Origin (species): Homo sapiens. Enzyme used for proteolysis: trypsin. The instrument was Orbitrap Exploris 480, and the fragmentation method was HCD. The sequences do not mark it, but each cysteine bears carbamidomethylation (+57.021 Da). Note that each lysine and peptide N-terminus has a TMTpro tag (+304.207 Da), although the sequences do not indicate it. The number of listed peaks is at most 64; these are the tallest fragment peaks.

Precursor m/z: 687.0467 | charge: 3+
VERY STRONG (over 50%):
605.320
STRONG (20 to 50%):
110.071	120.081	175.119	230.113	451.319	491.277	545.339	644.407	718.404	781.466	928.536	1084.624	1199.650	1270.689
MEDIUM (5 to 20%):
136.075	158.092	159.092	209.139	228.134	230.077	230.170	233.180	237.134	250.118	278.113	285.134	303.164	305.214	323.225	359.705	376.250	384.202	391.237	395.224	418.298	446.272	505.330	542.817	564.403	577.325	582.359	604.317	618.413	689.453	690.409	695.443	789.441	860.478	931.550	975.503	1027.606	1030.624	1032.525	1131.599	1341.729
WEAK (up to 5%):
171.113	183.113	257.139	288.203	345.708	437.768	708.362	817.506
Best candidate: AN[+0.9840]NIAAN[+0.9840]GVFHVVTGLR [strong]
Modified residues: deamidation on N2 and deamidation on N7; Elemental formula: C85[13C]7H148N24[15N]2O27; Intensity explained: 74%; Bonds covered: 15 of 16; Species: Homo sapiens; Neutral mass: 2058.118 Da
Peak labels: H immonium at 110.071, F immonium at 120.081, y1-NH3 at 158.092, internal-GL at 171.113, y1 at 175.119, internal-HV-CO at 209.139, internal-NI at 228.134, internal-N[+0.9840]N at 230.077, internal-HV at 237.134, internal-FH-CO at 257.139, internal-FH at 285.134, y2 at 288.203, cleaved tag at 305.214, b1 at 376.250, internal-VFH at 384.202, y7++ at 391.237, y4 at 446.272, b2 at 491.277, y10++ at 542.817, y5 at 545.339, a3 at 577.325, b3 at 605.320, y6 at 644.407, a4 at 690.409, b11++ at 708.362, b4 at 718.404, y7 at 781.466, b5 at 789.441, b6 at 860.478, y8 at 928.536, b7 at 975.503, y9 at 1027.606, b8 at 1032.525, y10 at 1084.624, b9 at 1131.599, y11 at 1199.650, y12 at 1270.689, y13 at 1341.729